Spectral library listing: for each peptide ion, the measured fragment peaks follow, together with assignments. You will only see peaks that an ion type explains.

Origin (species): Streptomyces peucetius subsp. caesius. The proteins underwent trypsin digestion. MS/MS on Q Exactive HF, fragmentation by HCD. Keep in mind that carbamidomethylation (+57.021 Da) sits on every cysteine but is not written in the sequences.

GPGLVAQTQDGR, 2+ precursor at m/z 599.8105
add_peak(86.097, 305) (imm(L/I))
add_peak(127.087, 311) (a2)
add_peak(155.082, 305) (b2)
add_peak(175.120, 150) (y1)
add_peak(185.165, 221) (internal LV-CO)
add_peak(212.102, 564) (b3)
add_peak(213.159, 106) (internal LV)
add_peak(232.141, 534) (y2)
add_peak(297.193, 735) (a4)
add_peak(325.188, 168) (b4)
add_peak(704.334, 162) (y6)
add_peak(775.371, 999) (y7)
add_peak(874.444, 795) (y8)
add_peak(1044.537, 150) (y10)
Match confidence: 90%

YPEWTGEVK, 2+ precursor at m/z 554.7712
add_peak(84.081, 169) (imm(K-NH3))
add_peak(129.102, 224) (y1-H2O)
add_peak(130.087, 170) (y1-NH3)
add_peak(136.076, 999) (imm(Y))
add_peak(147.113, 343) (y1)
add_peak(159.092, 80) (imm(W))
add_peak(199.108, 305) (internal PE-CO)
add_peak(227.102, 376) (internal PE)
add_peak(233.129, 211) (a2)
add_peak(246.182, 359) (y2)
add_peak(261.123, 127) (b2)
add_peak(390.166, 68) (b3)
add_peak(413.181, 90) (internal PEW)
add_peak(432.248, 165) (y4)
add_peak(473.237, 410) (y8²⁺)
add_peak(533.295, 223) (y5)
add_peak(700.290, 81) (internal PEWTGE)
add_peak(719.374, 503) (y6)
add_peak(830.401, 77) (y7-H2O)
add_peak(848.413, 307) (y7)
add_peak(945.470, 134) (y8)
Match confidence: 99%